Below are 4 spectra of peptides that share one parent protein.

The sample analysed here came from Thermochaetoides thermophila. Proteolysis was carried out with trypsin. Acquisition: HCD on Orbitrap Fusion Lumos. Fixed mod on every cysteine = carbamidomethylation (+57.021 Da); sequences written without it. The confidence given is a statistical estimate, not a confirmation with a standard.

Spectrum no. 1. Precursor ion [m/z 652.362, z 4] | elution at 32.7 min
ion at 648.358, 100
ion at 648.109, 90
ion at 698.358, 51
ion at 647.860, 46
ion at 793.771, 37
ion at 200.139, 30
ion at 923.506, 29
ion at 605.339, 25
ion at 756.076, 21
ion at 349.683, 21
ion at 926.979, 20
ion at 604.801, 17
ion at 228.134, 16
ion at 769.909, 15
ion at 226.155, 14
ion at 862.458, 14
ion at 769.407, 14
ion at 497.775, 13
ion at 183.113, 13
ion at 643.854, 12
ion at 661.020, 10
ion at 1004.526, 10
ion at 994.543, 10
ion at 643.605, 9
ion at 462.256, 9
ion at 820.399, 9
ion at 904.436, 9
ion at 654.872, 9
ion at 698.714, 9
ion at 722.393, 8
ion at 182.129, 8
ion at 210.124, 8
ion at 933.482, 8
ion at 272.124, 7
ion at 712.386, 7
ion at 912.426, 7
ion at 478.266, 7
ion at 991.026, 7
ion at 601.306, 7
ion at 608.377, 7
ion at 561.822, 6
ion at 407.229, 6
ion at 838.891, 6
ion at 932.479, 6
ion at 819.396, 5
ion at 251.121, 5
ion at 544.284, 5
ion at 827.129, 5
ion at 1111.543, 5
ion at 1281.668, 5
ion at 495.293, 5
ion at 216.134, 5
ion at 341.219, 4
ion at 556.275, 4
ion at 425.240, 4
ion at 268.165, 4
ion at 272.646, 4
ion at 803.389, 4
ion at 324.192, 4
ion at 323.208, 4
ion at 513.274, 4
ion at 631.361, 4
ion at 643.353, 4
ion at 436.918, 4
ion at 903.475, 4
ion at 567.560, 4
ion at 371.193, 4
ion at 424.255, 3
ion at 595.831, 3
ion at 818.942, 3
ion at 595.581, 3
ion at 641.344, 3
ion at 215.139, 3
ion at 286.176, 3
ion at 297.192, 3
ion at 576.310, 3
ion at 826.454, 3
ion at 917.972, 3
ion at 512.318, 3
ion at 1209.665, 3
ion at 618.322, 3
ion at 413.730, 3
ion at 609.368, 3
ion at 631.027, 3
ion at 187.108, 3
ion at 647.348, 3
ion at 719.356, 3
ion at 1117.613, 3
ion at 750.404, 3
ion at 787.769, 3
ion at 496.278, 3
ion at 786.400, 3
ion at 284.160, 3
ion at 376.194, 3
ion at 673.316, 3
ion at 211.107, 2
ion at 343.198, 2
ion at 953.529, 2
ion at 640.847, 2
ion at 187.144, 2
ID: QVLTALKESVNDVSKAPKPGPQSGR
Reliability: very high, 99%
Matched peaks:
  187.108 internal SV
  187.144 internal LT-CO
  200.139 a2
  210.124 b2-H2O
  211.107 b2-NH3
  215.139 internal LT
  216.134 internal SK
  226.155 internal PK
  228.134 b2
  268.165 internal LTA-H2O
  272.646 y5 2+
  286.176 internal LTA
  297.192 internal KAP
  323.208 b3-H2O
  324.192 b3-NH3
  341.219 b3
  349.683 y7 2+
  413.730 y8 2+
  424.255 b4-H2O
  425.240 b4-NH3
  436.918 y13 3+
  462.256 y9 2+
  495.293 b5-H2O
  496.278 b5-NH3
  497.775 y10 2+
  513.274 y15 3+
  544.284 y5
  561.822 y11 2+
  595.581 y23 4+
  595.831 y23 4+ M+1
  601.306 y6
  605.339 y12 2+
  608.377 b6-H2O
  618.322 y18 3+
  640.847 b12-H2O 2+
  641.344 b12-NH3 2+
  647.860 precursor-H2O 4+
  648.109 precursor-NH3 4+
  648.358 precursor-NH3 4+ M+1
  654.872 y13 2+
  661.020 y19 3+
  698.358 y7
  698.714 y20 3+
  712.386 y14 2+
  722.393 y21 3+
  756.076 y22 3+
  769.407 y15 2+
  769.909 y15 2+ M+1
  793.771 y23 3+
  818.942 y16 2+
  826.454 y8
  862.458 y17 2+
  917.972 y18-H2O 2+
  923.506 y9
  926.979 y18 2+
  953.529 b9-NH3
  991.026 y19 2+
  994.543 y10
  1209.665 y12
  1281.668 b12-NH3

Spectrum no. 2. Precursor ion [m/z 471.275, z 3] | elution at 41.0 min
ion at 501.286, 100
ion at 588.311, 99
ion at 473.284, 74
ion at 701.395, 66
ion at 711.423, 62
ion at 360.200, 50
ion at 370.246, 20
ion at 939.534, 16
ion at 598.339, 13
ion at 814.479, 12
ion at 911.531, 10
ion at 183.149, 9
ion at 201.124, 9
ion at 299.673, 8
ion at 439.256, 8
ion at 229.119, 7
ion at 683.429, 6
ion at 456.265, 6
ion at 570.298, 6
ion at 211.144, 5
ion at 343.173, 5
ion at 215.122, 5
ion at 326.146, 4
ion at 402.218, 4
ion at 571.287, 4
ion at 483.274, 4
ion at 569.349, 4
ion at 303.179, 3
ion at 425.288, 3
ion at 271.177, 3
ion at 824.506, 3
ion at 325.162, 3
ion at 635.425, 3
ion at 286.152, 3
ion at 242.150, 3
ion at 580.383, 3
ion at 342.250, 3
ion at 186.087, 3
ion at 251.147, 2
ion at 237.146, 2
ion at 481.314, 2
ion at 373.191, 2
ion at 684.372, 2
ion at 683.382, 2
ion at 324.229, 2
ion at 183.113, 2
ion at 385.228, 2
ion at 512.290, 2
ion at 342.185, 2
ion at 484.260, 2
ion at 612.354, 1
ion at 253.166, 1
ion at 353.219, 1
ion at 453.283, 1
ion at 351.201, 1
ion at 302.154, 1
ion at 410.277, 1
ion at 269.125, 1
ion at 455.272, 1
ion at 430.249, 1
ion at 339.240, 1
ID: KAAVMPLLDLGQR
Reliability: very high, 99%
Matched peaks:
  183.113 b2-NH3
  183.149 internal PL-CO
  186.087 internal GQ
  201.124 internal LD-CO
  211.144 internal PL
  229.119 internal LD
  237.146 y4 2+
  242.150 internal AAV
  251.147 b5 2+
  253.166 b3-H2O
  271.177 b3
  286.152 y2-NH3
  299.673 b6 2+
  302.154 internal AVM
  303.179 y2
  324.229 internal PLL
  342.185 internal MPL
  342.250 a4
  343.173 y3-NH3
  351.201 y6 2+
  353.219 b4-NH3
  360.200 y3
  370.246 b4
  373.191 internal AAVM
  439.256 internal PLLD
  455.272 y4-H2O
  456.265 y8 2+
  473.284 y4
  483.274 b5-H2O
  484.260 b5-NH3
  501.286 b5
  570.298 y5-H2O
  571.287 y5-NH3
  588.311 y5
  598.339 b6
  683.382 y6-H2O
  683.429 a7
  684.372 y6-NH3
  701.395 y6
  711.423 b7
  814.479 y7
  824.506 b8
  911.531 y8
  939.534 b9

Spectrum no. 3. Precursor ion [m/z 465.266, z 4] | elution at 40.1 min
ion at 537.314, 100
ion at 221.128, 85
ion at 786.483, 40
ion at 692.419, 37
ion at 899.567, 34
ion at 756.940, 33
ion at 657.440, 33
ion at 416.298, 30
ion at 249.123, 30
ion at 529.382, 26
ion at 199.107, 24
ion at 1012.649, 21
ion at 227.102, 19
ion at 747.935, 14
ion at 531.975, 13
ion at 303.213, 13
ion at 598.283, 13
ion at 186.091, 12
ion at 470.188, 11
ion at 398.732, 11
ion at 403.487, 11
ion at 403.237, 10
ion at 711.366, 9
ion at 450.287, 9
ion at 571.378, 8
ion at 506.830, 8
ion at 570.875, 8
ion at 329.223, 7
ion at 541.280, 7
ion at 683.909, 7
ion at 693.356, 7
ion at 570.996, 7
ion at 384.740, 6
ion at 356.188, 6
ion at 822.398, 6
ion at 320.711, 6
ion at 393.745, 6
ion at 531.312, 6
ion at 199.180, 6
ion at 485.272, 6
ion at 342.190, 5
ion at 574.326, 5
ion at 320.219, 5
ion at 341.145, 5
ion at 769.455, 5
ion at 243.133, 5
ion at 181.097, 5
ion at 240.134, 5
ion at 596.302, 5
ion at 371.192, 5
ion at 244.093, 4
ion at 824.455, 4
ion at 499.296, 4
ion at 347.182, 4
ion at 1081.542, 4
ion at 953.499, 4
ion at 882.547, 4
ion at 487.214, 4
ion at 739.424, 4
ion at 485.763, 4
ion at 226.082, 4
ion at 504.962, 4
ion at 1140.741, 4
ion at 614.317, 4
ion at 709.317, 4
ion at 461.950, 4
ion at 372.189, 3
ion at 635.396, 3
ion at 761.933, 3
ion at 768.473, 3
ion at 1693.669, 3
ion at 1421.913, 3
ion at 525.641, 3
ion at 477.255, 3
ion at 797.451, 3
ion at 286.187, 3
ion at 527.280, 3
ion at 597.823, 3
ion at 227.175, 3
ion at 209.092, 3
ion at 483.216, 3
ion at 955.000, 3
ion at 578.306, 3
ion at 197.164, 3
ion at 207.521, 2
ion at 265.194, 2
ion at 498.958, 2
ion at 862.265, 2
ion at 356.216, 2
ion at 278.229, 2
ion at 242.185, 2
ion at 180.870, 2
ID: FTPENEKIIEQILKR
Reliability: very high, 99%
Matched peaks:
  181.097 internal TP-H2O
  199.107 internal TP
  199.180 internal II-CO
  209.092 internal PE-H2O
  221.128 a2
  226.082 internal EN-H2O
  227.102 internal PE
  227.175 internal II
  242.185 internal KI
  243.133 internal IE
  244.093 internal EN
  249.123 b2
  265.194 y4 2+
  286.187 y2-NH3
  303.213 y2
  320.711 y5-NH3 2+
  329.223 y5 2+
  341.145 internal PEN
  356.216 internal IIE
  371.192 internal IEQ
  372.189 internal NEK
  384.740 y6-H2O 2+
  393.745 y6 2+
  403.237 y13 4+
  403.487 y13 4+ M+1
  416.298 y3
  450.287 y7 2+
  461.950 y11 3+
  470.188 internal PENE
  485.272 internal NEKI
  504.962 y12 3+
  506.830 y8 2+
  529.382 y4
  537.314 y13 3+
  570.875 y9 2+
  570.996 y14 3+
  571.378 y9 2+ M+1
  598.283 internal PENEK
  635.396 y10 2+
  657.440 y5
  683.909 y11-NH3 2+
  692.419 y11 2+
  711.366 internal PENEKI
  747.935 y12-H2O 2+
  756.940 y12 2+
  768.473 y6-H2O
  769.455 y6-NH3
  786.483 y6
  882.547 y7-NH3
  899.567 y7
  1012.649 y8
  1140.741 y9

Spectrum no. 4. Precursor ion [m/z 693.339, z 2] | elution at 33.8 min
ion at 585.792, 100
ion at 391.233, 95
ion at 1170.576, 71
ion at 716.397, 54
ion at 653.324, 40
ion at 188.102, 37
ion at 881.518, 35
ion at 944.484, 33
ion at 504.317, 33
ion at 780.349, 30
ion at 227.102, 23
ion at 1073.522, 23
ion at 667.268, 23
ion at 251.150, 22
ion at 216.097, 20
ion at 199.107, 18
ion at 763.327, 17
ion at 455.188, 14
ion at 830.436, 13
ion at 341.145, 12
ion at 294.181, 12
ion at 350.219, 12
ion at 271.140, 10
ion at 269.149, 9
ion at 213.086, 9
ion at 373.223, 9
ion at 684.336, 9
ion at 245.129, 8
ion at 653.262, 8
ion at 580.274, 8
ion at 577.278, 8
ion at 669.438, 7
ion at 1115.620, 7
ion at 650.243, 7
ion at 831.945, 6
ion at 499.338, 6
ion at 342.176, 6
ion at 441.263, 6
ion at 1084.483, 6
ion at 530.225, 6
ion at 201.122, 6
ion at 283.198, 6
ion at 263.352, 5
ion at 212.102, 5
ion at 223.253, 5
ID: NTPENNPDIPFK
Reliability: very high, 99%
Matched peaks:
  188.102 a2
  199.107 internal TP
  212.102 internal NP
  213.086 internal PD
  216.097 b2
  227.102 internal PE
  245.129 internal PF
  294.181 y2
  341.145 internal PEN
  373.223 y3-H2O
  391.233 y3
  455.188 internal PENN
  504.317 y4
  577.278 y10-NH3 2+
  585.792 y10 2+
  667.268 internal PENNPD
  684.336 precursor-H2O 2+
  716.397 y6
  830.436 y7
  944.484 y8
  1073.522 y9
  1170.576 y10

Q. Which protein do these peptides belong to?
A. Uncharacterized protein (CTHT_0052320, G0SDM6, Chaetomium thermophilum).

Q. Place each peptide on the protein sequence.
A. NTPENNPDIPFK (106-117), FTPENEKIIEQILKR (118-132), KAAVMPLLDLGQR (139-151), QVLTALKESVNDVSKAPKPGPQSGR (268-292).

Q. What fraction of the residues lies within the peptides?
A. 65 of 318 amino acid residues (20%).